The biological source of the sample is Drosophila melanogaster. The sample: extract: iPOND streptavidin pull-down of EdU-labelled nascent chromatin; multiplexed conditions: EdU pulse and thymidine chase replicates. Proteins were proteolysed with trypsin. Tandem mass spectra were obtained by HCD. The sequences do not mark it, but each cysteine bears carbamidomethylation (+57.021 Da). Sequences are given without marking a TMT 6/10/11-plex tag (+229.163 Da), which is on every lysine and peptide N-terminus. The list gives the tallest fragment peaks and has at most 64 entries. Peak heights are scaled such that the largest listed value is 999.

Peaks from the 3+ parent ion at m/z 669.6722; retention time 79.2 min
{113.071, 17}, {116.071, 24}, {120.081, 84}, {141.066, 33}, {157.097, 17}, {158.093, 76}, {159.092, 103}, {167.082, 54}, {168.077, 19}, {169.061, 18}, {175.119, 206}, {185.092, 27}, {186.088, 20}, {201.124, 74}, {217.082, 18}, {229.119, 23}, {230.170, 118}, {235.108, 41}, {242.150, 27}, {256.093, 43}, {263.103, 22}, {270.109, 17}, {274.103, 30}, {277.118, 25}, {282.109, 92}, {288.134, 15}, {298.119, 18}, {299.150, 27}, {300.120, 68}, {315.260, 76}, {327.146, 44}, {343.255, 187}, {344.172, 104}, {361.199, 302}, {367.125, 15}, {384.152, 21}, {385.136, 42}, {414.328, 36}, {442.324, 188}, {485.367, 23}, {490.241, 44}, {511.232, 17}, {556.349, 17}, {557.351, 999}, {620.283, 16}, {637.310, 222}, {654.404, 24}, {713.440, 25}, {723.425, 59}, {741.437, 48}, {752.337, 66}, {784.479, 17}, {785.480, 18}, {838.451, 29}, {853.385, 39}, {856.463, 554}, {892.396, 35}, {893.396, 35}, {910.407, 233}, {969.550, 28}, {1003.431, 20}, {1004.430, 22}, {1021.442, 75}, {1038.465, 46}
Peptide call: LVDPSDLQGTDFEWR (confidence 99%)
PTMs: only the fixed ones | Cleavages seen: 14 of 14 | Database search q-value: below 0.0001 | Protein match: Large ribosomal subunit protein uL24m (mRpL24, Q9VMY1) | Taxon: Drosophila melanogaster | Precursor neutral mass: 2005.995 Da | Order not fixed by the main ion series: none
Fragment assignments: 175.119 y1, 361.199 y2, 490.241 y3, 637.310 y4, 752.337 y5, 853.385 y6, 910.407 y7, 1038.465 y8, 343.255 b1, 442.324 b2, 557.351 b3, 654.404 b4, 741.437 b5, 856.463 b6, 969.550 b7, 158.093 y1-NH3, 344.172 y2-NH3, 620.283 y4-NH3, 892.396 y7-H2O, 1021.442 y8-NH3, 723.425 b5-H2O, 838.451 b6-H2O, 315.260 a1, 414.328 a2, 713.440 a5, 157.097 internal PS-CO, 167.082 internal PS-H2O, 185.092 internal PS, 186.088 internal QG, 201.124 internal DL-CO, 217.082 internal TD, 229.119 internal DL, 235.108 internal DF-CO, 242.150 internal LQ, 256.093 internal GTD-H2O, 263.103 internal DF, 274.103 internal GTD, 277.118 internal FE, 282.109 internal DPS-H2O, 300.120 internal DPS, 120.081 Imm-F, 159.092 Imm-W, 230.170 cleaved tag, 893.396 y7-H2O M+1